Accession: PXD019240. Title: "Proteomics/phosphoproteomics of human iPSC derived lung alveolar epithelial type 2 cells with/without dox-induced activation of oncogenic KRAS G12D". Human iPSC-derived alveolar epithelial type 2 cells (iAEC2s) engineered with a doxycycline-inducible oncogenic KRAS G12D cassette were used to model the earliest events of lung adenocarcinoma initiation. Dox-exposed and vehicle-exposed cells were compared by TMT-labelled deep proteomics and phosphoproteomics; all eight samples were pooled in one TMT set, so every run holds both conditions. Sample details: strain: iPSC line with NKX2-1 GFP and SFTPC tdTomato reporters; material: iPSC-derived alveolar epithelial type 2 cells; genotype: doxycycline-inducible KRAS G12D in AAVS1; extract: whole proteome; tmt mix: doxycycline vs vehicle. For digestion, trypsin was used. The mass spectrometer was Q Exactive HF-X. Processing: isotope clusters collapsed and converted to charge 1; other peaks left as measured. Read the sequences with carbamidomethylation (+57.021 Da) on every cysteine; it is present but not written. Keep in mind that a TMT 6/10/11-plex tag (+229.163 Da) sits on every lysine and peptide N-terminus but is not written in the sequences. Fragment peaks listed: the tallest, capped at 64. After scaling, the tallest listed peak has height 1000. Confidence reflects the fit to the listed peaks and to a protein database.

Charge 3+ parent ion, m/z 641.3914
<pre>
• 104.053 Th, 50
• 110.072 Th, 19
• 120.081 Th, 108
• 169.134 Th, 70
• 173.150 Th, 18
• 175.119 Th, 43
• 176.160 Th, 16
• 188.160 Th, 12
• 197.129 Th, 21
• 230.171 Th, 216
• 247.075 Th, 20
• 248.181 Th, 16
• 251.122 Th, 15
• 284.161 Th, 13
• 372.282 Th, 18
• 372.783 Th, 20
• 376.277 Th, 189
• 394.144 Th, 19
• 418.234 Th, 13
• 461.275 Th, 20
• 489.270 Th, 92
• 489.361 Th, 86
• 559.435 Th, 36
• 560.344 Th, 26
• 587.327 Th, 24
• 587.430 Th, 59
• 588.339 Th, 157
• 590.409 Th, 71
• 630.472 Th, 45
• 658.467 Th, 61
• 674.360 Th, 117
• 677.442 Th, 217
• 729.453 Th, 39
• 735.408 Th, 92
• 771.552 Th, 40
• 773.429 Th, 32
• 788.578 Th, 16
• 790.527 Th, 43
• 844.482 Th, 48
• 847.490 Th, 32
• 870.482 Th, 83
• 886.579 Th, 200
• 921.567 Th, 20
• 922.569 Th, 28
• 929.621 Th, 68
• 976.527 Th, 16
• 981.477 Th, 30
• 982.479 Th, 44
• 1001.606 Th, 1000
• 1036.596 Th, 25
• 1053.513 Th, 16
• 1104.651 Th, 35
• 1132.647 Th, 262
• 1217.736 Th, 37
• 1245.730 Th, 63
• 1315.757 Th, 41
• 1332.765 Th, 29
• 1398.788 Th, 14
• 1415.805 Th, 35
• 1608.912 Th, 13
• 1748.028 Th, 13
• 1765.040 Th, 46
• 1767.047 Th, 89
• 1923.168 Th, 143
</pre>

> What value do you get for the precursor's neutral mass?
1921.152 Da, found by subtracting 1.00728 from the m/z and multiplying the difference by 3.

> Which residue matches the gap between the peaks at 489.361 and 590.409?
The separation is 101.048, consistent with threonine (T) at residue mass 101.048.

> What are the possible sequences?
KALDDMISTLK
Estimated probability: 0.99

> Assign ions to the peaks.
M immonium 104.053 | tag ion 230.171 | int. DM 247.075 | y1 376.277 | y2 489.361 | a1 559.435 | b1 587.430 | y3 590.409 | a2 630.472 | b2 658.467 | y4 677.442 | b3 771.552 | y5 790.527 | b4 886.579 | y6 921.567 | b5 1001.606 | y7 1036.596 | a6 1104.651 | b6 1132.647 | a7 1217.736 | b7 1245.730 | b8 1332.765 | b9-H2O 1415.805

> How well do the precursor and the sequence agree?
theoretical_mz=641.3915; error=-0.2 ppm.

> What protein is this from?
T-complex protein 1 subunit gamma (CCT3, P49368), residues 128 to 138.